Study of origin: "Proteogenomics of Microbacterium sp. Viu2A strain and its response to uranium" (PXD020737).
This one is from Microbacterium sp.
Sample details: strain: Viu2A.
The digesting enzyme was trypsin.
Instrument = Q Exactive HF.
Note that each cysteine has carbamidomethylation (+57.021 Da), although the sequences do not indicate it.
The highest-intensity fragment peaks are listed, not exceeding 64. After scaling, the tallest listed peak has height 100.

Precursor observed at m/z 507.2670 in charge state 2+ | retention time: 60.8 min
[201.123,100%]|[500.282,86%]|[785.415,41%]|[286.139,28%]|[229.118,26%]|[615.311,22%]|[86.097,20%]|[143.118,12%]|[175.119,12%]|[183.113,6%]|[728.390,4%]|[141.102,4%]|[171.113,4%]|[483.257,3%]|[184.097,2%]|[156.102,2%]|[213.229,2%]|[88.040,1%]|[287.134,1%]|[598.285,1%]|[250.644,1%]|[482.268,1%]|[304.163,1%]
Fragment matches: 175.119 y1 +R; 304.163 y2 +E; 500.282 y4 +PV; 250.644 y4^2; 615.311 y5 +D; 728.390 y6 +I; 785.415 y7 +G; 229.118 b2 +DL; 286.139 b3 +G; 287.134 y2-NH3; 482.268 y4-H2O; 483.257 y4-NH3; 598.285 y5-NH3; 88.040 a1; 201.123 a2; 143.118 internal LG-CO; 171.113 internal LG; 86.097 Imm-L/I
Leading candidate: DLGIDPVER
Confidence: secure
Mods: none; Chemical formula: C43H72N12O16; Matched intensity: 96%; Bonds covered: 6 of 8; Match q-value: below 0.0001; Precursor neutral mass: 1012.519 Da; Residues the ladder does not order: D1-L2, P6-V7